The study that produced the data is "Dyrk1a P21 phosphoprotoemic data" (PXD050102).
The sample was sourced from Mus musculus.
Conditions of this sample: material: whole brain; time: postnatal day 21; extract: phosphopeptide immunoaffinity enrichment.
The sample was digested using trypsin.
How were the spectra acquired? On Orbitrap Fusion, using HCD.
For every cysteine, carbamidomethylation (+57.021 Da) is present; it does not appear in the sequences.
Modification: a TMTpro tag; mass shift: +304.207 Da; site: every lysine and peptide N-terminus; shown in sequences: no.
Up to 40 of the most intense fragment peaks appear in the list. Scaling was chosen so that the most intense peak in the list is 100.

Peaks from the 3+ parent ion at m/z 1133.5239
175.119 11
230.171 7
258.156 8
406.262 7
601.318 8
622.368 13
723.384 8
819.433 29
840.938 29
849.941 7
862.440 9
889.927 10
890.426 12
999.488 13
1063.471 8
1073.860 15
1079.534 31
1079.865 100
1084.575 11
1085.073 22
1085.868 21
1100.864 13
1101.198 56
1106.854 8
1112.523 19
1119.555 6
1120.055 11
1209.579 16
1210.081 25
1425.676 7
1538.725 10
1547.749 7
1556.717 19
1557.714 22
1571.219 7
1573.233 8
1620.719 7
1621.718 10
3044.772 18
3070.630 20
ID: TGTWS[Phospho]PERGPPIDMPNSQPNSQSVEM[Oxidation]R
Confidence in the match: 80%
Competing matches: TGT[Phospho]WSPERGPPIDMPNSQPNSQSVEM[Oxidation]R (prob. 10%)
Precursor neutral mass: 3397.550 Da
Fragment annotation (first sequence):
175.12  y1
258.16  y2-CH4SO
406.26  b1
601.32  b8-H3PO4++
819.43  b5-H3PO4
840.94  b13-H3PO4++
889.93  b13++
890.43  b13++ isotope
999.49  y9-CH4SO
1100.86  precursor-H3PO4+++
1119.56  b18-H3PO4++
1120.06  b18-H3PO4++ isotope
1425.68  y13-CH4SO
1556.72  y14-CH4SO
1557.71  y14-CH4SO isotope
1620.72  y14
1621.72  y14 isotope